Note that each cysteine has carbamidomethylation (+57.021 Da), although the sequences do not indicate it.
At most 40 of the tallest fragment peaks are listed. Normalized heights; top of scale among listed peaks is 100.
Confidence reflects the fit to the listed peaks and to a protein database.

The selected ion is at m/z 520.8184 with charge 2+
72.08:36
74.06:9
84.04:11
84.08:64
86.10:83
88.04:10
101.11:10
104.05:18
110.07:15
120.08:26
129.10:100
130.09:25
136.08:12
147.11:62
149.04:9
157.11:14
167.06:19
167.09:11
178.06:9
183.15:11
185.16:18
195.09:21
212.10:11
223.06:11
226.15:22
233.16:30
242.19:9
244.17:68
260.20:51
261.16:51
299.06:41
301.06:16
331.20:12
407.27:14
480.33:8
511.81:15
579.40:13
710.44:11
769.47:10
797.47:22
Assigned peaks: {"y1": 147.11, "y2": 244.17, "y3": 331.20, "b4": 480.33, "b5": 579.40, "b6": 710.44, "b7": 797.47, "y1-18": 129.10, "y1-17": 130.09, "y2-18": 226.15, "a7": 769.47, "parent-18^2": 511.81, "immonium V": 72.08, "immonium K-17": 84.08, "immonium L/I": 86.10, "immonium K": 101.11, "immonium M": 104.05}
Assignment: RPLIVMSPK
Probability: 99%
Lower-ranked matches: none
Elemental formula: C47H85N13O11S | Matched intensity: 57% | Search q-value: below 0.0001 | From protein: 2-oxoglutarate dehydrogenase E1 component (sucA, B6EHV4) | Protein positions: 774-782 | Organism: Aliivibrio salmonicida | Precursor neutral mass: 1039.622 Da

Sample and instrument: Species of origin: Aliivibrio salmonicida LFI1238. Sample conditions: strain: LFI1238; medium: minimal medium with 1% beta-chitin as sole carbon source; time: mid-exponential phase. Protease used: trypsin. The peptide ions were fragmented by HCD; the mass spectrometer was Q Exactive.